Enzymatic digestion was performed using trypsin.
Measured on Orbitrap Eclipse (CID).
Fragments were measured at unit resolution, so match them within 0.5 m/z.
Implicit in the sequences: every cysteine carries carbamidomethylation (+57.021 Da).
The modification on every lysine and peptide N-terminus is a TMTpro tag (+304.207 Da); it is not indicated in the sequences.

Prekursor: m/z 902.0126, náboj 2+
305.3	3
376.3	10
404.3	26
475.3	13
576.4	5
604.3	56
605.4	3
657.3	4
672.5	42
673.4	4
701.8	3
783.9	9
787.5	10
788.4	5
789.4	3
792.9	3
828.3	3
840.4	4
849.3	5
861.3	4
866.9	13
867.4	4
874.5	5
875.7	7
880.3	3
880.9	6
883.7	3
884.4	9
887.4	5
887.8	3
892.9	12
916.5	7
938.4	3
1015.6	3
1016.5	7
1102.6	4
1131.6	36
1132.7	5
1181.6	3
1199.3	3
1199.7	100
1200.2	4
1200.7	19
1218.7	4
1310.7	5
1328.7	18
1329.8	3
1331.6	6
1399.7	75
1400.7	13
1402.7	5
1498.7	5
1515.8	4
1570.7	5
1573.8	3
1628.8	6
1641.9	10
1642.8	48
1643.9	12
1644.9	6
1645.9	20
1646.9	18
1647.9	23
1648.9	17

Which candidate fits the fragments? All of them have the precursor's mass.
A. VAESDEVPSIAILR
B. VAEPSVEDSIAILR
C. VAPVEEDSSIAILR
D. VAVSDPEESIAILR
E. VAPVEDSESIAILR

VAEPSVEDSIAILR, listed as B.

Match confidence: almost certain, 99%
Identified fragments:
a1: 376.3
b1: 404.3
b2: 475.3
a3: 576.4
b3: 604.3
b3 M+1: 605.4
y6: 672.5
y7: 787.5
b5: 788.4
b6: 887.4
parent-H2O 2+: 892.9
y8: 916.5
y9: 1015.6
b7: 1016.5
y10: 1102.6
b8: 1131.6
b8 M+1: 1132.7
y11-H2O: 1181.6
y11: 1199.7
b9: 1218.7
y12-H2O: 1310.7
y12: 1328.7
y12 M+1: 1329.8
b10: 1331.6
y13: 1399.7
y13 M+1: 1400.7
b11: 1402.7
b12-NH3: 1498.7
b12: 1515.8
b13: 1628.8